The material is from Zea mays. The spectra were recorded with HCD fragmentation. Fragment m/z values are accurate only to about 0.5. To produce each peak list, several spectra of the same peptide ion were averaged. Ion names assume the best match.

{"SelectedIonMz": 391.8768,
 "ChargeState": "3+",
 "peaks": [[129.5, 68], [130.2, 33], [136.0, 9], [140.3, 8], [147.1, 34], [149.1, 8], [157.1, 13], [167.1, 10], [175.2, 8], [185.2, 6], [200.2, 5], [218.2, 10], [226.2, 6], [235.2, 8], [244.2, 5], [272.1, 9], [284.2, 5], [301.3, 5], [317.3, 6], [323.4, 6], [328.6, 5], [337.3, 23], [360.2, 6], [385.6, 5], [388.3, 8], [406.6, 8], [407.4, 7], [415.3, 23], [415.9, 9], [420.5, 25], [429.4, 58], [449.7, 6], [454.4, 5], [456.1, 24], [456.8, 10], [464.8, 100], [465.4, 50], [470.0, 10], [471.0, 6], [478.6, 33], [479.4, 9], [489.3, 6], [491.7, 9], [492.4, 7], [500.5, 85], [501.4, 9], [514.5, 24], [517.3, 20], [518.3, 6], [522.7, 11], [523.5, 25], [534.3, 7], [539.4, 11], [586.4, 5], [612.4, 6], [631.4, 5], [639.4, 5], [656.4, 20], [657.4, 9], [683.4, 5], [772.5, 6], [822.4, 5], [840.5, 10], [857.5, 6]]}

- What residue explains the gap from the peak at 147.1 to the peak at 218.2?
  Difference 71.1, in line with alanine (A) (residue mass 71.0).

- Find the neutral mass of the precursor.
  Neutral mass: 1172.609 Da; formula: (m/z − 1.00728) × 3.

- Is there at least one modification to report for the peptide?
  Yes. Present: carbamidomethylation on C2.

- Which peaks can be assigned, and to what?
  429.4 -> y8++ or b7++ | 147.1 -> y1+ | 478.6 -> b8++ | 420.5 -> b7-H2O++ or y8-H2O++ | 514.5 -> b9++ | 337.3 -> b5++ | 517.3 -> b4+ | 840.5 -> y8-NH3+ or b7-NH3+ | 218.2 -> y2+ | 470.0 -> b8-H2O++ | 388.3 -> b3+ | 360.2 -> a3+ | 518.3 -> b4+ M+1 | 200.2 -> y2-H2O+

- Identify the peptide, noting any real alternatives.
  RC(cam)AERPSVAK
Confidence: high, 99%